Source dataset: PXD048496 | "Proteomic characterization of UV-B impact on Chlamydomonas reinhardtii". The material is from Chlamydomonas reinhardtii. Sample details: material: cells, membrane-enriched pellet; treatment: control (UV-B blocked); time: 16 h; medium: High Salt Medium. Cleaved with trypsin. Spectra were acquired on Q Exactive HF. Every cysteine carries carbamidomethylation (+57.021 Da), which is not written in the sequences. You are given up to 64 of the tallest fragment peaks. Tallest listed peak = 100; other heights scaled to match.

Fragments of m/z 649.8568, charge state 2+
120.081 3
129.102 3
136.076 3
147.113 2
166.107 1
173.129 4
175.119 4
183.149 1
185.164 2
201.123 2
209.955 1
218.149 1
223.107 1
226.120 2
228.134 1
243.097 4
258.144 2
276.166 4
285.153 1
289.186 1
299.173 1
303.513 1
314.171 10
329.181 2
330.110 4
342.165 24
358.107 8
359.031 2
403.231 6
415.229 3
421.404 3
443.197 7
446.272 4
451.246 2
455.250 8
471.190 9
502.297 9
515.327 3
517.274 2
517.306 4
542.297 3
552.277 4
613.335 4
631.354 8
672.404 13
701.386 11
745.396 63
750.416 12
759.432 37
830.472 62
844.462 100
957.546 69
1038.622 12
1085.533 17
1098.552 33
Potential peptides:
1. [Formyl]-VDVLVNNAGITR: 85%
2. something else: 15%
PTMs: formylation on the N-terminus
Elemental formula: C55H95N17O19
Share of listed intensity explained: 51%
Bonds covered: 9 of 11
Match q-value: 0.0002
Protein match: 3-oxoacyl-[acyl-carrier-protein] reductase (CHLRE_03g172000v5, Q84X75)
Residues: 158-169
Fragment assignments: 175.119 (y1), 276.166 (y2), 446.272 (y4), 517.306 (y5), 631.354 (y6), 745.396 (y7), 844.462 (y8), 957.546 (y9), 243.097 (b2), 342.165 (b3), 455.250 (b4), 613.335 (y6-H2O), 314.171 (a3)